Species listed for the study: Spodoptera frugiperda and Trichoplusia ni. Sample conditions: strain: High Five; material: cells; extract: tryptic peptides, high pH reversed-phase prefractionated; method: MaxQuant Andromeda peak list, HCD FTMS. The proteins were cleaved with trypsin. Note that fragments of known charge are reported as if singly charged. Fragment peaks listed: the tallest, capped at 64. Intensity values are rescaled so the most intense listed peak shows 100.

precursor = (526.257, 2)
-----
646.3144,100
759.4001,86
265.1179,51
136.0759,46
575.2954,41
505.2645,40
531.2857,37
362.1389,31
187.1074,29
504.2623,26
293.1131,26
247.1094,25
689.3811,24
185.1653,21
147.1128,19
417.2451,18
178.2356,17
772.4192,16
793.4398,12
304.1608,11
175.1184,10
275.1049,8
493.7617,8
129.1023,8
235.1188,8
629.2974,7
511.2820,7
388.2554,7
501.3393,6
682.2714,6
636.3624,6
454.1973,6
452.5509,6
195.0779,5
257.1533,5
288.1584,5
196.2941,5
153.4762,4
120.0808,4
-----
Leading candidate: EYLDNLER
Posterior probability: 0.99
Modified residues: none
Theoretical neutral mass: 1050.4982 Da
Source protein: Methylcytosine dioxygenase TET (LOC113502725, A0A7E5WIL9)
Protein positions: 815-822
Precursor neutral mass: 1050.499 Da
Labelled peaks:
mz,ion
136.0759,imm. Y
175.1184,y1
265.1179,a2
275.1049,b2-H2O
293.1131,b2
304.1608,y2
417.2451,y3
531.2857,y4
646.3144,y5
759.4001,y6